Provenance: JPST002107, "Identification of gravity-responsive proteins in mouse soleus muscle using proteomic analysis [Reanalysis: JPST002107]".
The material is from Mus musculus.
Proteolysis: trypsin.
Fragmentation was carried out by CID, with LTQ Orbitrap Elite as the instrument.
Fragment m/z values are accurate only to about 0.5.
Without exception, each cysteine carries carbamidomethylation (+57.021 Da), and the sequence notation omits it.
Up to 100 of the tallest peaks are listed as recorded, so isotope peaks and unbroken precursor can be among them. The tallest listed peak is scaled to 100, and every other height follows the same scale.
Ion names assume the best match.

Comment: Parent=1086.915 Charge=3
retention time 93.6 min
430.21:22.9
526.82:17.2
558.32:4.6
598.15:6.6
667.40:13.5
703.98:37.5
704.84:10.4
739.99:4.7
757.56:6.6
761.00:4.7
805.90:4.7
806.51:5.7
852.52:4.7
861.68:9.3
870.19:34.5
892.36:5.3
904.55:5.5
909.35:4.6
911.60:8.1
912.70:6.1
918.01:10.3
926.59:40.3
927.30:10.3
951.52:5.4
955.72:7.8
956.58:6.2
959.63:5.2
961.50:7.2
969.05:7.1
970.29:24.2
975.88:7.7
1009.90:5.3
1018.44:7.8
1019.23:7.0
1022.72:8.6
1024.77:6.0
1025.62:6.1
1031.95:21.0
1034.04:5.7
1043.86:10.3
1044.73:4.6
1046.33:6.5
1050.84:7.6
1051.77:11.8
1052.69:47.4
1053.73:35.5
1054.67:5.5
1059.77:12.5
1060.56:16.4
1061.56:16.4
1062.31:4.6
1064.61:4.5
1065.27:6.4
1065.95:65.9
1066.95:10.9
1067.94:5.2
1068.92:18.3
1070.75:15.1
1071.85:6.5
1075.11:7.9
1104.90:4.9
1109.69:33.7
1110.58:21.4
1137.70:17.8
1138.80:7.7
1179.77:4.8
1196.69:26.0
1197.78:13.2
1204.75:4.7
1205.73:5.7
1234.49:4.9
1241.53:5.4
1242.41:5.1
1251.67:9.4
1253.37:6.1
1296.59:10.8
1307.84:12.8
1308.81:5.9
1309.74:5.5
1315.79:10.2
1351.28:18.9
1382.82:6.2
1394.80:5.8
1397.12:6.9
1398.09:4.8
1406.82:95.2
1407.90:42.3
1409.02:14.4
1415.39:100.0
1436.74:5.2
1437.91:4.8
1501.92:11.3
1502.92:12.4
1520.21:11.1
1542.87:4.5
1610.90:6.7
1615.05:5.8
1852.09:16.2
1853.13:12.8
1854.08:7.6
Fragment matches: y4 or y9++ 430.21 | y11++ 526.82 | y5 558.32 | b7 667.40 | y15++ 703.98 | y8 757.56 | b16++ 805.90 | b17-H2O++ 861.68 | b17++ 870.19 | b9 911.60 | b9 13C 912.70 | b18-H2O++ 918.01 | b18++ 926.59 | b20++ 1031.95 | y11 1052.69 | y11 13C 1053.73 | y22++ 1061.56 | y12 1109.69 | y12 13C 1110.58 | b11 1137.70 | b11 13C 1138.80 | y13 1196.69 | y13 13C 1197.78 | b25++ 1251.67 | y26++ 1296.59 | b13 1307.84 | b13 13C 1308.81 | b27++ 1315.79 | b28++ 1351.28 | b14 1394.80 | y15 1406.82 | y15 13C 1407.90 | b29++ 1415.39 | y16-H2O 1501.92 | b32++ 1542.87 | b16 1610.90
ID: VRGPDAAPFLLGLSTN(deam)ELPLSGPPTGAAQPSAR
Est. probability: 0.75
Other candidates: something unlisted 0.25
Observed mass: 3257.723 Da